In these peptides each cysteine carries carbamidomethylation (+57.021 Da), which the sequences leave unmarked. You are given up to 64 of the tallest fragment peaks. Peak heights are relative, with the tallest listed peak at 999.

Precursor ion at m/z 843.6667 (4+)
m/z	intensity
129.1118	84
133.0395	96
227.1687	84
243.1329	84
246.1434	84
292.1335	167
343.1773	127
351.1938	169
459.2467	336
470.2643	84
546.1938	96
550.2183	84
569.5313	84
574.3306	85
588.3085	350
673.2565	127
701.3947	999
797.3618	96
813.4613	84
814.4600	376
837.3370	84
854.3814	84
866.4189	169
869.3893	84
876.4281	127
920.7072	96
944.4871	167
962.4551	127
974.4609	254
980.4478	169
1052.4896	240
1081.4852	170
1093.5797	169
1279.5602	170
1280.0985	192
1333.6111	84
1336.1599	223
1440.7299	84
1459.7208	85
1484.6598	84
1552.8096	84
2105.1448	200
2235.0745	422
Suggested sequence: HLGIVGECNIQFALHPTSMEYCIIEVNAR
Chance of being right: 0.90
Modified residues: only the fixed ones
Molecular formula: C147H231N41O44S3
Mass error: +3.4 ppm
Intensity explained: 45%
Measured neutral mass: 3370.638 Da
Residues whose order the peaks leave open: H1-E7, I10-L14, H15-T17, S18-E20, Y21-C22, E25-R29
Matched peaks:
| m/z | ion |
|---|---|
| 129.1118 | R immonium |
| 243.1329 | IE internal |
| 343.1773 | y3-NH3 |
| 351.1938 | y6^2 |
| 588.3085 | y5 |
| 701.3947 | y6 |
| 866.4189 | b8 |
| 944.4871 | b17^2 |
| 962.4551 | b9-H2O |
| 980.4478 | b9 |
| 1279.5602 | b22^2 |
| 1333.6111 | y22^2 |
| 1484.6598 | y12 |
| 1552.8096 | b14 |
| 2235.0745 | b20 |

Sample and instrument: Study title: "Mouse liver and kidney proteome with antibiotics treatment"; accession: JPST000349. The sample was prepared from Mus musculus. The proteins were cleaved with trypsin. Source instrument: TripleTOF 5600.